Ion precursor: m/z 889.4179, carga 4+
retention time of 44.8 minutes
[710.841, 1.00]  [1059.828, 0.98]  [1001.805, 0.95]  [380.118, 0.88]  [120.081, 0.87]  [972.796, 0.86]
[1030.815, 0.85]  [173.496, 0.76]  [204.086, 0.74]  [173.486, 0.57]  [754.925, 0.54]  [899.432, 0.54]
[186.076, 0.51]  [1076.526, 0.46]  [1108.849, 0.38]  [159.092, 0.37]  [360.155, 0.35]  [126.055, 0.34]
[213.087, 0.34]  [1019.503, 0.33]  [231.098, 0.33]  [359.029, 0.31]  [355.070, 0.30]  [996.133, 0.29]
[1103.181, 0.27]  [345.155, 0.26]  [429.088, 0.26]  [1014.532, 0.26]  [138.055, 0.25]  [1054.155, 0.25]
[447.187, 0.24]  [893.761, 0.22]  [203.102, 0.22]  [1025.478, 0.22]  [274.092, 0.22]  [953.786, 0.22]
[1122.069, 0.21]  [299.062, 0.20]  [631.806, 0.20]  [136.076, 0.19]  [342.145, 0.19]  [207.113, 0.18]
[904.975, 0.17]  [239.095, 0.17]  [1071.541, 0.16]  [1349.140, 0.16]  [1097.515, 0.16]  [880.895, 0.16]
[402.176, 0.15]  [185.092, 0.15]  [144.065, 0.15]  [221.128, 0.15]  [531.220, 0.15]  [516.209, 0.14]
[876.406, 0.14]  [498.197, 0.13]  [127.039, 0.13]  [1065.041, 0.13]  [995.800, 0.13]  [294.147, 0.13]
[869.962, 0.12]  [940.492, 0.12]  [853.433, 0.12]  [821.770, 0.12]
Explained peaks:
- Imm-F, 120.081
- Imm-Y, 136.076
- Imm-W, 159.092
- a2, 203.102
- b2-H2O, 213.087
- b2, 231.098
- b3-H2O, 360.155
- b4-H2O, 447.187
- y14++, 754.925
- y26+++, 899.432
- y17++, 904.975
- y18++, 940.492
- y27+++, 953.786
- y28+++, 972.796
- y29+++, 1001.805
- y30+++, 1030.815
- y31+++, 1059.828
- y20++, 1071.541
- y32+++, 1108.849
- y21++, 1122.069
Peptide candidates:
1) ETFSSSGYGGSDHTDFAANDGGQRLP[+15.9949]GKGWIAPR (30%)
Neutral mass: 3553.642 Da

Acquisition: The protease here was trypsin. The mass spectrometer used was Orbitrap Fusion, with HCD as the fragmentation method.